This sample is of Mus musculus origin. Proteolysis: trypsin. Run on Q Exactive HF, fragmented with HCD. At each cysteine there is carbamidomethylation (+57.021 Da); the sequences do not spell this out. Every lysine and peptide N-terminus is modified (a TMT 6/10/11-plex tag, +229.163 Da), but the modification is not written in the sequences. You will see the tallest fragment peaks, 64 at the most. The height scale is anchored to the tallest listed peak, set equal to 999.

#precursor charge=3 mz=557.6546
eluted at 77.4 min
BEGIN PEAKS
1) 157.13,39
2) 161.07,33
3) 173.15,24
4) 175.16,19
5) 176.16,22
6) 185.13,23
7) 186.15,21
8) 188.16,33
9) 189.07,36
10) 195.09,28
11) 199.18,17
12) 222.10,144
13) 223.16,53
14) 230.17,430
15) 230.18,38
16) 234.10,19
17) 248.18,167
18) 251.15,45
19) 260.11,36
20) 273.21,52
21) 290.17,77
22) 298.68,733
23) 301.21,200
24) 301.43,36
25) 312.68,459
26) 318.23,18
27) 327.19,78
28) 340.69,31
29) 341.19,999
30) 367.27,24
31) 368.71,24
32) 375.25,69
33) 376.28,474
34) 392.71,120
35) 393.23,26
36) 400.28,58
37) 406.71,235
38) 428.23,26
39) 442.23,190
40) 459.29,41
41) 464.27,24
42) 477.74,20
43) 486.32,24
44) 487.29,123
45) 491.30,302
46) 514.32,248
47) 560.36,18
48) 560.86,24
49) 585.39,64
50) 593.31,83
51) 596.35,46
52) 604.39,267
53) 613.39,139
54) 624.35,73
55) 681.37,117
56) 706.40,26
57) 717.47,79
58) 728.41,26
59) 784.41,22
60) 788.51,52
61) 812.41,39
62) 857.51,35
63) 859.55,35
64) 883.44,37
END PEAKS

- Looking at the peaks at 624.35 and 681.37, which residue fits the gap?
  The interval measures 57.02 and matches glycine (G), residue mass 57.02.

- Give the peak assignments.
  b4++	341.19
y1	376.28
b3++	312.68
tag ion	230.17
y2	491.30
y3	604.39
b5++	406.71
b1	301.21
b6++	442.23
b2	487.29
b4	681.37
y4	717.47
b3	624.35
a1	273.21
y5	788.51
a3	596.35
a2	459.29
int AL-CO	157.13
b5	812.41
b6	883.44
int GM	189.07
int GMA	260.11
y6	859.55
int GM-CO	161.07
int HG	195.09
int AL	185.13
a5	784.41
b7++	477.74

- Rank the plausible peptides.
  AWHGMAALLDK - very high